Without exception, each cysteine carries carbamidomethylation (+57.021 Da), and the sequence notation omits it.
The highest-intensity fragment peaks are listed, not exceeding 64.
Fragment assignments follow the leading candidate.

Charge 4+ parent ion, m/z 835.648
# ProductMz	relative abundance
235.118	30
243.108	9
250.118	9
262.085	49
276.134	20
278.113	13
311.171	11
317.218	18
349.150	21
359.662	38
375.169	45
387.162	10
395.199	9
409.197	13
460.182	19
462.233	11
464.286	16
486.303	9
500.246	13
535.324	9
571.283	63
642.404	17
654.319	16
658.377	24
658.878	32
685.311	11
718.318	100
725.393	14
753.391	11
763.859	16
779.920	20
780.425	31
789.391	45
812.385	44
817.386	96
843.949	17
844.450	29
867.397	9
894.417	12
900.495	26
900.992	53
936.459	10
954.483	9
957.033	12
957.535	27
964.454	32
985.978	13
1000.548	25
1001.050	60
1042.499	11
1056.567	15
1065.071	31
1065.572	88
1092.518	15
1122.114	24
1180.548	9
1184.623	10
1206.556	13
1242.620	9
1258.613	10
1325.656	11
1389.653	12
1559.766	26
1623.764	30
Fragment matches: y3 at 317.218; y4 at 464.286; y5 at 535.324; y9 at 1042.499; y11 at 1242.620; y12 at 1389.653; y13++ at 763.859; y14 at 1623.764; y14++ at 812.385; y17++ at 985.978; b3 at 387.162; b4 at 500.246; b5 at 571.283; b6 at 718.318; b6++ at 359.662; b7 at 817.386; b7++ at 409.197; b8 at 964.454; b9 at 1092.518; b10 at 1206.556; b11++ at 685.311; y12-CH4SO at 1325.656; y14-CH4SO at 1559.766; b6-CH4SO at 654.319; b7-CH4SO at 753.391; a7 at 789.391; a8 at 936.459; int AFG at 276.134; int NYA at 349.150; int NYAL at 462.233
Suggested sequence: DRDIAM[Oxidation]VFQNYALYPHM[Oxidation]TVFDNMAFGLK (moderate, 75%); else DRDIAM[Oxidation]VFQNYALYPHMTVFDNM[Oxidation]AFGLK (very weak, 20%)
From protein: Maltodextrin import ATP-binding protein MsmX (msmX, L7VTH6)
Protein positions: 75-102
Organism: Thermoclostridium stercorarium

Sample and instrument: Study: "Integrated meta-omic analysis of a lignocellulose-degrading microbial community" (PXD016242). Sample conditions: organism: SEM1b microbial consortium (Ruminiclostridium thermocellum, Coprothermobacter proteolyticus, Methanothermobacter thermautotrophicus and others); material: cells from culture; medium: spruce cellulose medium; time: 13 h. Digestion of the proteins employed trypsin. MS2 spectra: HCD, acquired on Q Exactive.